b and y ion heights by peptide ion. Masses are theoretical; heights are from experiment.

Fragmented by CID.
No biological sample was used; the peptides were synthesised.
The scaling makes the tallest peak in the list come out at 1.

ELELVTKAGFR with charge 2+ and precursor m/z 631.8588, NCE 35
679.389 (1.00) "y6"
778.457 (0.58) "y7"
450.246 (0.41) "y4"
510.795 (0.34) "y9(2+)"
891.541 (0.28) "y8"
578.341 (0.26) "y5"
567.338 (0.25) "y10(2+)"
446.274 (0.22) "y8(2+)"
372.177 (0.18) "b3"
379.209 (0.18) "y3"
1020.584 (0.16) "y9"
584.329 (0.11) "b5"
243.134 (0.10) "b2"
485.261 (0.10) "b4"
685.377 (0.10) "b6"
884.509 (0.08) "b8"
471.269 (0.05) "b9(2+)"
389.732 (0.04) "y7(2+)"
1088.599 (0.04) "b10"
322.187 (0.03) "y2"
813.472 (0.02) "b7"
941.530 (0.02) "b9"
340.198 (0.01) "y6(2+)"
407.239 (0.01) "b7(2+)"
442.758 (0.01) "b8(2+)"
1133.668 (0.01) "y10"
289.674 (0.01) "y5(2+)"

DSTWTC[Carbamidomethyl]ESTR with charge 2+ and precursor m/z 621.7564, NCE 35
753.320 (1.00) "y6"
520.727 (0.57) "y8(2+)"
652.272 (0.46) "y5"
939.399 (0.38) "y7"
591.241 (0.15) "b5"
470.203 (0.15) "y7(2+)"
363.199 (0.14) "y3"
490.193 (0.12) "b4"
492.241 (0.11) "y4"
880.314 (0.08) "b7"
276.167 (0.07) "y2"
1040.447 (0.07) "y8"
967.346 (0.05) "b8"
304.114 (0.04) "b3"
751.272 (0.04) "b6"
564.243 (0.03) "y9(2+)"
1068.394 (0.02) "b9"
203.066 (0.01) "b2"
175.119 (0.01) "y1"
377.163 (0.01) "y6(2+)"
326.640 (0.01) "y5(2+)"

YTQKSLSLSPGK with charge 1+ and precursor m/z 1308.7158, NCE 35
1008.536 (1.00) "b9"
921.504 (0.34) "b8"
788.451 (0.23) "y8"
808.420 (0.21) "b7"
721.388 (0.15) "b6"
1162.610 (0.14) "b11"
588.335 (0.13) "y6"
916.546 (0.11) "y9"
701.419 (0.07) "y7"
1105.589 (0.07) "b10"
1044.605 (0.04) "y10"
608.304 (0.04) "b5"
521.272 (0.02) "b4"
1145.652 (0.02) "y11"
501.303 (0.01) "y5"
393.177 (0.01) "b3"
388.219 (0.01) "y4"

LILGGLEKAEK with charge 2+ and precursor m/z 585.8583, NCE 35
472.774 (1.00) "y9(2+)"
944.541 (0.71) "y9"
831.457 (0.41) "y8"
227.175 (0.15) "b2"
1024.604 (0.13) "b10"
774.436 (0.12) "y7"
529.316 (0.11) "y10(2+)"
475.287 (0.06) "y4"
567.386 (0.06) "b6"
604.330 (0.05) "y5"
416.232 (0.04) "y8(2+)"
340.259 (0.04) "b3"
347.193 (0.03) "y3"
696.429 (0.03) "b7"
895.561 (0.03) "b9"
717.414 (0.03) "y6"
454.302 (0.03) "b5"
387.721 (0.02) "y7(2+)"
824.524 (0.02) "b8"
276.155 (0.01) "y2"
512.805 (0.01) "b10(2+)"
397.281 (0.01) "b4"
359.211 (0.01) "y6(2+)"
1057.625 (0.01) "y10"
448.284 (0.01) "b9(2+)"

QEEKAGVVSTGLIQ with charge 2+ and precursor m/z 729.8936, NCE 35
656.859 (1.00) "b13(2+)"
841.441 (0.77) "b8"
618.346 (0.72) "y6"
600.317 (0.72) "b12(2+)"
1199.627 (0.47) "b12"
643.305 (0.47) "b6"
601.343 (0.43) "y12(2+)"
717.414 (0.42) "y7"
742.373 (0.41) "b7"
1312.711 (0.29) "b13"
586.283 (0.26) "b5"
928.473 (0.19) "b9"
260.160 (0.18) "y2"
1029.521 (0.16) "b10"
1201.679 (0.14) "y12"
531.314 (0.13) "y5"
944.541 (0.12) "y10"
515.246 (0.11) "b4"
515.264 (0.11) "b10(2+)"
873.504 (0.11) "y9"
1072.636 (0.10) "y11"
543.775 (0.10) "b11(2+)"
1086.543 (0.08) "b11"
387.151 (0.07) "b3"
430.266 (0.06) "y4"
816.483 (0.06) "y8"
258.108 (0.05) "b2"
536.822 (0.04) "y11(2+)"
373.245 (0.02) "y3"
1330.721 (0.01) "y13"
464.740 (0.01) "b9(2+)"
421.224 (0.01) "b8(2+)"

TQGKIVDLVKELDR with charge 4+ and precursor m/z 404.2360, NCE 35
462.277 (1.00) "y12(3+)"
494.277 (0.52) "y8(2+)"
543.811 (0.09) "y9(2+)"
600.353 (0.07) "y10(2+)"
436.764 (0.07) "y7(2+)"
504.963 (0.06) "y13(3+)"
230.114 (0.06) "b2"
380.222 (0.05) "y6(2+)"
175.119 (0.05) "y1"
532.273 (0.04) "y4"
528.314 (0.04) "b5"
371.708 (0.03) "b7(2+)"
362.877 (0.03) "y9(3+)"
314.195 (0.03) "b6(2+)"
291.512 (0.02) "y7(3+)"
480.608 (0.02) "b13(3+)"
330.687 (0.02) "y5(2+)"
660.367 (0.02) "y5"
290.146 (0.02) "y2"
329.854 (0.01) "y8(3+)"
443.270 (0.01) "y11(3+)"
606.353 (0.01) "b11(2+)"
415.230 (0.01) "b4"
428.250 (0.01) "b8(2+)"
442.266 (0.01) "b12(3+)"
202.119 (0.01) "y3(2+)"
627.382 (0.01) "b6"
855.493 (0.01) "b8"
954.562 (0.01) "b9"
287.135 (0.01) "b3"
253.817 (0.01) "y6(3+)"
759.436 (0.01) "y6"
692.912 (0.01) "y12(2+)"
664.401 (0.01) "y11(2+)"
208.119 (0.01) "b4(2+)"
742.409 (0.01) "b7"
404.571 (0.01) "b11(3+)"
220.794 (0.01) "y5(3+)"
872.520 (0.01) "y7"
662.895 (0.01) "b12(2+)"
987.547 (0.01) "y8"

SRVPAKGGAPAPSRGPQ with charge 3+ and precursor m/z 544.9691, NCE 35
809.426 (1.00) "y8"
641.337 (0.88) "y6"
405.217 (0.62) "y8(2+)"
824.474 (0.55) "b9"
511.299 (0.33) "b5"
496.785 (0.31) "b11(2+)"
321.172 (0.31) "y6(2+)"
343.209 (0.25) "b3"
412.741 (0.22) "b9(2+)"
639.394 (0.18) "b6"
712.374 (0.15) "y7"
695.383 (0.14) "y15(2+)"
695.389 (0.14) "b15(2+)"
244.129 (0.12) "y2"
244.140 (0.12) "b2"
461.267 (0.07) "b10(2+)"
994.506 (0.07) "y11"
645.849 (0.07) "y14(2+)"
440.262 (0.06) "b4"
440.735 (0.06) "y9(2+)"
666.878 (0.05) "b14(2+)"
696.415 (0.04) "b7"
753.437 (0.04) "b8"
348.711 (0.03) "b7(2+)"
880.464 (0.03) "y9"
937.485 (0.03) "y10"
377.222 (0.03) "b8(2+)"
561.804 (0.02) "y12(2+)"
457.252 (0.02) "y4"
497.757 (0.02) "y11(2+)"
992.564 (0.02) "b11"
301.151 (0.02) "y3"
356.690 (0.02) "y7(2+)"
743.916 (0.02) "b16(2+)"
320.200 (0.01) "b6(2+)"
597.323 (0.01) "y13(2+)"
588.828 (0.01) "b13(2+)"
469.246 (0.01) "y10(2+)"
229.130 (0.01) "y4(2+)"
220.634 (0.01) "b4(2+)"
1089.616 (0.01) "b12"
256.153 (0.01) "b5(2+)"
921.526 (0.01) "b10"
773.434 (0.01) "y16(2+)"
1193.639 (0.01) "y13"
272.646 (0.01) "y5(2+)"
545.312 (0.01) "b12(2+)"
1122.601 (0.01) "y12"

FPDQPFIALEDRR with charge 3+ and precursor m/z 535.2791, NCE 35
680.354 (1.00) "y11(2+)"
728.881 (0.64) "y12(2+)"
558.812 (0.46) "y9(2+)"
622.841 (0.38) "y10(2+)"
166.114 (0.09) "y2(2+)"
331.220 (0.06) "y2"
1273.610 (0.06) "b11"
245.128 (0.05) "b2"
488.214 (0.05) "b4"
360.155 (0.04) "b3"
715.359 (0.04) "b12(2+)"
223.627 (0.03) "y3(2+)"
175.119 (0.03) "y1"
446.247 (0.02) "y3"
1029.540 (0.02) "b9"
436.751 (0.01) "y7(2+)"
688.374 (0.01) "y5"
845.419 (0.01) "b7"
585.267 (0.01) "b5"
732.335 (0.01) "b6"
575.290 (0.01) "y4"
344.690 (0.01) "y5(2+)"
380.209 (0.01) "y6(2+)"
759.411 (0.01) "y6"
288.148 (0.01) "y4(2+)"
916.456 (0.01) "b8"
1158.583 (0.01) "b10"
872.495 (0.01) "y7"
1116.616 (0.01) "y9"